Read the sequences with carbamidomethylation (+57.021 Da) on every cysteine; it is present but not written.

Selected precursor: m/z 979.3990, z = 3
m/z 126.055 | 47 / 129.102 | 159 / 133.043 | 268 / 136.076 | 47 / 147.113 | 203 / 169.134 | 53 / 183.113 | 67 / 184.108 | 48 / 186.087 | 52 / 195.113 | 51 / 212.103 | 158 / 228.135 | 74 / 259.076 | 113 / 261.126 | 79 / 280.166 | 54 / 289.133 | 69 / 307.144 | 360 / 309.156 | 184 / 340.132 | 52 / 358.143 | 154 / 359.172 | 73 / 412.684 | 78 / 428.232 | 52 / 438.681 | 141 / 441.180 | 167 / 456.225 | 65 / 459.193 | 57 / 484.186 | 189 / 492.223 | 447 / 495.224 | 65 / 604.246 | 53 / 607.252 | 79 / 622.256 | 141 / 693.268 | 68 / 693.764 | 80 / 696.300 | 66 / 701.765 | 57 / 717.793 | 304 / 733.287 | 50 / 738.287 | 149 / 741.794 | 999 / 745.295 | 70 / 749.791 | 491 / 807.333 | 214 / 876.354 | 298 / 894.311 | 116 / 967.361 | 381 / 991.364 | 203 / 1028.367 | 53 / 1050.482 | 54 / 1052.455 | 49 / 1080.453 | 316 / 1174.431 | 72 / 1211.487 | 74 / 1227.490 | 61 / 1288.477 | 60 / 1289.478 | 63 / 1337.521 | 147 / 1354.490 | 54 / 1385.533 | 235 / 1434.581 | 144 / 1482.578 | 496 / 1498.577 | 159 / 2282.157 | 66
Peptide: no confident match

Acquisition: Sample: Homo sapiens. Experimental condition: material: sputum. Enzymatic digestion was performed using trypsin. Instrument for these spectra: Q Exactive HF.